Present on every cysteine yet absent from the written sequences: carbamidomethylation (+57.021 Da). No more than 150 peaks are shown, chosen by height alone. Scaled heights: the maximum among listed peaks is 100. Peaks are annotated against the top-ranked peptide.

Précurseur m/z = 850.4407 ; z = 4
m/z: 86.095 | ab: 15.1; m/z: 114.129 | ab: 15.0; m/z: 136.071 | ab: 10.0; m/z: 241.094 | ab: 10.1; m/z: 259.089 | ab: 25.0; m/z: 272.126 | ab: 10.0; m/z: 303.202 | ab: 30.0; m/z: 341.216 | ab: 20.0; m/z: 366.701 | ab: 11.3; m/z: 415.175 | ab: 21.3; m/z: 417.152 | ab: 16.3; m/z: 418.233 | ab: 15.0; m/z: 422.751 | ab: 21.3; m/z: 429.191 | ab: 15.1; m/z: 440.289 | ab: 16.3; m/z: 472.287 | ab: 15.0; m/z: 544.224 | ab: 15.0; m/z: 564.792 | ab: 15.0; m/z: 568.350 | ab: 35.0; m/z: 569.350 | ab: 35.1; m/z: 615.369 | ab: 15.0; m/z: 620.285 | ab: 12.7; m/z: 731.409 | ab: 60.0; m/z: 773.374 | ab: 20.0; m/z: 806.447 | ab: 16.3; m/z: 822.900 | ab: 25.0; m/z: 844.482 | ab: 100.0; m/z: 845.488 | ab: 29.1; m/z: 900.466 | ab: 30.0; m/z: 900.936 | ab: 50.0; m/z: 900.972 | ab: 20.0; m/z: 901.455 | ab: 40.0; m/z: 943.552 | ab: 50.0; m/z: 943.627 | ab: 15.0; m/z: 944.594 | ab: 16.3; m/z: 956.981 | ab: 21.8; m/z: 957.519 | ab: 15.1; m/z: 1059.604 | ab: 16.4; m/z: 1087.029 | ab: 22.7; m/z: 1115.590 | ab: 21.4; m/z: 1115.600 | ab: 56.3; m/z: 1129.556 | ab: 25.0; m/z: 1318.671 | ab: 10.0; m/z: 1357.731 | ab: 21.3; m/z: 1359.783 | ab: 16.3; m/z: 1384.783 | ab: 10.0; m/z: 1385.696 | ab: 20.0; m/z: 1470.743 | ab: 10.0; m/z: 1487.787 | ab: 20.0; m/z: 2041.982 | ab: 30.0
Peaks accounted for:
ion	m/z
imm(L/I)	86.095
a1+	114.129
y3+	303.202
b3+	341.216
internal CQQ	417.152
y4+	418.233
b4+	440.289
y12++	564.792
b5+	568.350
b6+	731.409
y8+	806.447
b7+	844.482
b7+ iso1	845.488
b8+	943.552
y19++	956.981
b10+	1115.600
b12+	1357.731
y20+	2041.982
Proposed sequence: (+28.03)-IAQVQYLVDGLEEIGVVCQQAGGHAAFVDAGK(+28.03) (prob. 40%)

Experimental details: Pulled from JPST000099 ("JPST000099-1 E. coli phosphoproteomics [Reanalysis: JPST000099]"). The origin of the sample is Escherichia coli. Recorded for this sample: extract: phosphopeptide enrichment. The protease used was trypsin. The data come from TripleTOF 5600.